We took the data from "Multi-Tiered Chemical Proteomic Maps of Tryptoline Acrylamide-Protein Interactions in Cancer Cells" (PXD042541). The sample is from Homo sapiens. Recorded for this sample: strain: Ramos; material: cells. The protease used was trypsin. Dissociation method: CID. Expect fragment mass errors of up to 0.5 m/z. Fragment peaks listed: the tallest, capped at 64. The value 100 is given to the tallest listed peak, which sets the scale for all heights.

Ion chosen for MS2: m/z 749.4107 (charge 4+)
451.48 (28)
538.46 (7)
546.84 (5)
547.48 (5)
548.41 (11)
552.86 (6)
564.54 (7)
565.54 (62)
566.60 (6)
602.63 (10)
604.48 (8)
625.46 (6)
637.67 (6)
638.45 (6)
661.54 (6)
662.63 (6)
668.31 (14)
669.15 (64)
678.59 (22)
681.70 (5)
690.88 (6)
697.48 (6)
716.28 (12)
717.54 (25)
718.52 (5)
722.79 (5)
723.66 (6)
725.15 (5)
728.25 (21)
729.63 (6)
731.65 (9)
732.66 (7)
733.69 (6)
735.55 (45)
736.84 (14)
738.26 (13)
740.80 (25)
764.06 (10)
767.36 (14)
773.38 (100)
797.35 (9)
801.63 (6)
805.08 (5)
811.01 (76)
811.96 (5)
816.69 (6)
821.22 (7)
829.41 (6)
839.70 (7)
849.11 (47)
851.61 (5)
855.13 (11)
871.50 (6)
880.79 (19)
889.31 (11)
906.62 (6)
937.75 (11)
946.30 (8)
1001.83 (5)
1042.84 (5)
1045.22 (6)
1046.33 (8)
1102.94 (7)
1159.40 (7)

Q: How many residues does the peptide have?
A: 21 residues long.

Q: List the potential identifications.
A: [TMTpro]-HVLTSHIDEPPTQNQSDLLNK[TMTpro]
How sure: secure, 99%
Alternatives: -

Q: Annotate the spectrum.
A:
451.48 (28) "y1+"
538.46 (7) "none"
546.84 (5) "none"
547.48 (5) "none"
548.41 (11) "y2-NH3+"
552.86 (6) "none"
564.54 (7) "none"
565.54 (62) "y2+"
566.60 (6) "y2+ isotope"
602.63 (10) "none"
604.48 (8) "b8++"
625.46 (6) "none"
637.67 (6) "none"
638.45 (6) "none"
661.54 (6) "y3-NH3+"
662.63 (6) "none"
668.31 (14) "b15+++"
669.15 (64) "b9++"
678.59 (22) "y3+"
681.70 (5) "none"
690.88 (6) "none"
697.48 (6) "none"
716.28 (12) "none"
717.54 (25) "b10++"
718.52 (5) "none"
722.79 (5) "none"
723.66 (6) "none"
725.15 (5) "none"
728.25 (21) "none"
729.63 (6) "none"
731.65 (9) "none"
732.66 (7) "none"
733.69 (6) "none"
735.55 (45) "b17+++"
736.84 (14) "none"
738.26 (13) "none"
740.80 (25) "none"
764.06 (10) "none"
767.36 (14) "none"
773.38 (100) "b18+++"
797.35 (9) "none"
801.63 (6) "none"
805.08 (5) "none"
811.01 (76) "b19+++"
811.96 (5) "none"
816.69 (6) "b12++"
821.22 (7) "none"
829.41 (6) "none"
839.70 (7) "none"
849.11 (47) "b20+++"
851.61 (5) "none"
855.13 (11) "none"
871.50 (6) "none"
880.79 (19) "b13++"
889.31 (11) "none"
906.62 (6) "y5+"
937.75 (11) "b14++"
946.30 (8) "none"
1001.83 (5) "b15++"
1042.84 (5) "none"
1045.22 (6) "b16++"
1046.33 (8) "none"
1102.94 (7) "none"
1159.40 (7) "b18++"